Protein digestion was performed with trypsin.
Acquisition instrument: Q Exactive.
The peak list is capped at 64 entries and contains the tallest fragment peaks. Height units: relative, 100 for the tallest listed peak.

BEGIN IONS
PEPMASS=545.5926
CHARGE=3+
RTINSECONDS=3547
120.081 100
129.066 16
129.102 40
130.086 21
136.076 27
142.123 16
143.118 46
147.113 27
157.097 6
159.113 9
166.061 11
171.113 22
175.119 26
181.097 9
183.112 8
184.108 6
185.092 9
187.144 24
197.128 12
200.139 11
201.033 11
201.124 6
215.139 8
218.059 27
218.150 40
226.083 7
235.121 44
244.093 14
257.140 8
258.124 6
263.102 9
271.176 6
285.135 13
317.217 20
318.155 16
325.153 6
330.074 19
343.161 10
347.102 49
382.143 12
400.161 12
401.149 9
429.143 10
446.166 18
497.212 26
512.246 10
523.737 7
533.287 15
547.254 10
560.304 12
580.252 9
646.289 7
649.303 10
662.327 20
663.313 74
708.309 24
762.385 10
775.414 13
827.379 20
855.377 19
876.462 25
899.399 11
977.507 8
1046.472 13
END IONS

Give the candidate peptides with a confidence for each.
GATPHFDFVCNEVAK
Probability correct: 0.99

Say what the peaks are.
120.081 is Imm-F | 129.066 is b2 | 129.102 is y1-H2O | 130.086 is y1-NH3 | 147.113 is y1 | 159.113 is y3++ | 200.139 is y2-H2O | 201.124 is y2-NH3 | 218.150 is y2 | 317.217 is y3 | 325.153 is int(NEV-H2O) | 343.161 is int(NEV) | 347.102 is int(CNE) | 400.161 is int(HFD) | 497.212 is int(PHFD) | 560.304 is y5 | 646.289 is y6-NH3 | 663.313 is y6 | 708.309 is b7-H2O | 762.385 is y7 | 855.377 is b8-H2O
Probable co-eluting peptide: ITTLENMIR/2 at m/z 545.80, with 175.119 is y1 | 215.139 is b2 | 533.287 is y4 | 662.327 is y5 | 775.414 is y6 | 876.462 is y7 | 977.507 is y8